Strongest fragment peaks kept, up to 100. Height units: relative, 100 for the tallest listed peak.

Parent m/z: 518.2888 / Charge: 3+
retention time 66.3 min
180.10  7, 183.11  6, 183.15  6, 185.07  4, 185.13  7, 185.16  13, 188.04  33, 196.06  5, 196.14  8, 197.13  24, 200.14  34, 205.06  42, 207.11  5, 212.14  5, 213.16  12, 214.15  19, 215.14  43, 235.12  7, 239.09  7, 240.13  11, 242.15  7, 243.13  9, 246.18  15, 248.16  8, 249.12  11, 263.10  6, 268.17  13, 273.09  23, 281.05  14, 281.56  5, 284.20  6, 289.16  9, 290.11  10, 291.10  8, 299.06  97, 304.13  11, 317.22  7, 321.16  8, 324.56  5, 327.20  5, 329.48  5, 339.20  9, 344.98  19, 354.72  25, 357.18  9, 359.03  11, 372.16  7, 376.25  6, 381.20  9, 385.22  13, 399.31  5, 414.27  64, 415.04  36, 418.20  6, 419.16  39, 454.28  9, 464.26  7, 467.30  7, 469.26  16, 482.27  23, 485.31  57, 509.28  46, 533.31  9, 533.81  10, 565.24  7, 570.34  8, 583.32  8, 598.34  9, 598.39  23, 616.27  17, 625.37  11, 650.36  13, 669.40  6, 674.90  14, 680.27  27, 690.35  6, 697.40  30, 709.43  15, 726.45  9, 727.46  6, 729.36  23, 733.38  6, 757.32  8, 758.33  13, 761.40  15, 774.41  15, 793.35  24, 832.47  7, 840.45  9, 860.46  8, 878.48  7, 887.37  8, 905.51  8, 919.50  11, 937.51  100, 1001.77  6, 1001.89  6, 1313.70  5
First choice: GM(ox)VIAKPGSITPHTK (0.99)
Modified residues: oxidation on M2 | Monoisotopic mass: 1551.8443 Da | Mass error: +0.2 ppm | Bonds covered: 9 of 14 | Protein: Elongation factor Tu (tuf, Q8KAH0) | Organism: Chlorobaculum tepidum | Neutral mass: 1551.845 Da | Residues whose order the peaks leave open: G1-M2, I4-A5, G8-I10, T14-K15
Annotated peaks:
  205.06 b2
  240.13 b3-CH4SO
  248.16 y2
  304.13 b3
  385.22 y3
  464.26 y4-H2O
  469.26 y9^2+
  482.27 y4
  533.31 y10^2+
  533.81 y10^2+ iso1
  583.32 y5
  598.34 b6-H2O
  625.37 y12^2+
  674.90 y13^2+
  840.45 y8
  919.50 y9-H2O
  937.51 y9

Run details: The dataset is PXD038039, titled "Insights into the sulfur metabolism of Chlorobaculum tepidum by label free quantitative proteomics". The sample was obtained from Chlorobaculum tepidum TLS. Recorded for this sample: material: whole cell lysate; time: 20 hours post incubation. Proteolysis: trypsin. The peptide ions were fragmented by HCD.